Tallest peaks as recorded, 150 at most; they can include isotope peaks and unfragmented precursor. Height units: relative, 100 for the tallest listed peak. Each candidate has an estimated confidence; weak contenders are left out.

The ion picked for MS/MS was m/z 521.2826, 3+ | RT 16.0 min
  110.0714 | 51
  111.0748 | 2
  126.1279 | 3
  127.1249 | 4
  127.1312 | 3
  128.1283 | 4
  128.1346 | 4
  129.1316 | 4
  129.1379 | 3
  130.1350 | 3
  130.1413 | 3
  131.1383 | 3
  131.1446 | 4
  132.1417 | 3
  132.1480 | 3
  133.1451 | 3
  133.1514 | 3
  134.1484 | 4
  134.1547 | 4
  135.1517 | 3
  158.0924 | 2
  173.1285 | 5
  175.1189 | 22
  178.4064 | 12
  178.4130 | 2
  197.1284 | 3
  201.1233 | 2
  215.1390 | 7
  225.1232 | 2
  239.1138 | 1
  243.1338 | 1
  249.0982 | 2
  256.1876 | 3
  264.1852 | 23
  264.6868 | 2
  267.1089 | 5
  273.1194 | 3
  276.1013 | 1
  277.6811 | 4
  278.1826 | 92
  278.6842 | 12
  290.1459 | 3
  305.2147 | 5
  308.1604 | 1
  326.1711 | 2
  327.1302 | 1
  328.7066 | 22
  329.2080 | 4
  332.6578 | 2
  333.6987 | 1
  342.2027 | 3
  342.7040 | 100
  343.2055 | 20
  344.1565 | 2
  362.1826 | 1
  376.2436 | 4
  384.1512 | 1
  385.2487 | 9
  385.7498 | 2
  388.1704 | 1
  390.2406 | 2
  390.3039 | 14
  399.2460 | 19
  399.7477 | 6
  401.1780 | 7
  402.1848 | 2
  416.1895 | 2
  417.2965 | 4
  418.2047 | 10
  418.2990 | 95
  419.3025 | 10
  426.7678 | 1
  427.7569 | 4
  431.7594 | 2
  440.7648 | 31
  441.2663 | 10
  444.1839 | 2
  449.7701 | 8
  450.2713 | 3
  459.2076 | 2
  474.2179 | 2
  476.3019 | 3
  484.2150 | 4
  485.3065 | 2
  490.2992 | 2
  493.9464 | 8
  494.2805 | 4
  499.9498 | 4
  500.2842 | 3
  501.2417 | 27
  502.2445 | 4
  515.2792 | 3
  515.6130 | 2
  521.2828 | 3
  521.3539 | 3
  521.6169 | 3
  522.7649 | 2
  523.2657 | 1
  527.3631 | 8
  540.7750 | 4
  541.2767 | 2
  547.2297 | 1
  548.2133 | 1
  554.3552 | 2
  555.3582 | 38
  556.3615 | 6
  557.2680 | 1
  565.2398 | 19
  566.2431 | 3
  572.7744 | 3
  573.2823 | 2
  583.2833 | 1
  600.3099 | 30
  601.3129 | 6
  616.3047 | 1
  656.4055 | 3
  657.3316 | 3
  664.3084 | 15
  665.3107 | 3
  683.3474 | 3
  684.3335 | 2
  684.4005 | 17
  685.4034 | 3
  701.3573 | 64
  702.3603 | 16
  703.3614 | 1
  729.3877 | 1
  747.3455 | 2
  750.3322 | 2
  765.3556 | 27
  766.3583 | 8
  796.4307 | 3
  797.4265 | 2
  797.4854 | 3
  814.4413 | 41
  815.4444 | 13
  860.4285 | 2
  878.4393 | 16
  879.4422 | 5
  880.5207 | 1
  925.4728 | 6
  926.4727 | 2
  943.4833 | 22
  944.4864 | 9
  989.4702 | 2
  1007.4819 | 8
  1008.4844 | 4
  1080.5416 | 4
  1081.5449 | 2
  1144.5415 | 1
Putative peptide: (tmtpro)-LHELTVM(ox)QDR
Chance of being right: 99%
Elemental formula: C60[13C]7H113N17[15N]2O21S; Theoretical neutral mass: 1560.8255 Da; Explained intensity: 86%; Bond coverage: 9 of 9; Protein's organism: Homo sapiens; Precursor neutral mass: 1560.826 Da; Stretches of unproven order: none
Fragment assignments:
mz,ion
110.0714,imm. H
111.0748,imm. H isotope
126.1279,tag reporter
127.1249,tag reporter
127.1312,tag reporter
128.1283,tag reporter
128.1346,tag reporter
129.1316,tag reporter
129.1379,tag reporter
130.1350,tag reporter
130.1413,tag reporter
131.1383,tag reporter
131.1446,tag reporter
132.1417,tag reporter
132.1480,tag reporter
133.1451,tag reporter
133.1514,tag reporter
134.1484,tag reporter
134.1547,tag reporter
135.1517,tag reporter
158.0924,y1-NH3+
173.1285,int(TV-CO)
175.1189,y1+
197.1284,int(LT-H2O)
201.1233,int(TV)
215.1390,int(LT)
225.1232,int(EL-H2O)
239.1138,int(HE-CO)
243.1338,int(EL)
249.0982,int(HE-H2O)
267.1089,int(HE)
273.1194,y2-NH3+
276.1013,int(M(ox)Q)
278.1826,b2++
278.6842,b2++ isotope
290.1459,y2+
305.2147,intact tag
332.6578,y5++
333.6987,b3-H2O++
342.7040,b3++
343.2055,b3++ isotope
390.2406,b4-H2O++
390.3039,a1+
399.2460,b4++
399.7477,b4++ isotope
401.1780,y3-NH3+
402.1848,y3-NH3+ isotope
418.2047,y3+
418.2990,b1+
419.3025,b1+ isotope
440.7648,b5-H2O++
441.2663,b5-H2O++ isotope
449.7701,b5++
450.2713,b5++ isotope
490.2992,b6-H2O++
499.9498,p-CH4SO+++
500.2842,p-CH4SO+++ isotope
501.2417,y4-CH4SO+
502.2445,y4-CH4SO+ isotope
515.2792,p-H2O+++
515.6130,p-H2O+++ isotope
521.2828,p+++
521.6169,p+++ isotope
527.3631,a2+
540.7750,y9-CH4SO++
541.2767,y9-CH4SO++ isotope
547.2297,y4-H2O+
548.2133,y4-NH3+
555.3582,b2+
556.3615,b2+ isotope
565.2398,y4+
566.2431,y4+ isotope
572.7744,y9++
600.3099,y5-CH4SO+
601.3129,y5-CH4SO+ isotope
656.4055,a3+
664.3084,y5+
665.3107,y5+ isotope
684.4005,b3+
685.4034,b3+ isotope
701.3573,y6-CH4SO+
702.3603,y6-CH4SO+ isotope
703.3614,y6-CH4SO+ 2nd isotope
747.3455,y6-H2O+
765.3556,y6+
766.3583,y6+ isotope
797.4854,b4+
814.4413,y7-CH4SO+
815.4444,y7-CH4SO+ isotope
860.4285,y7-H2O+
878.4393,y7+
879.4422,y7+ isotope
880.5207,b5-H2O+
943.4833,y8-CH4SO+
944.4864,y8-CH4SO+ isotope
989.4702,y8-H2O+
1007.4819,y8+
1008.4844,y8+ isotope
1080.5416,y9-CH4SO+
1081.5449,y9-CH4SO+ isotope
1144.5415,y9+

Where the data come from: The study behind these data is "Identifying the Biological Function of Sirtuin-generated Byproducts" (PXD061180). This sample is of Homo sapiens origin. Proteolysis was carried out with trypsin. Acquisition: HCD on Orbitrap Fusion Lumos.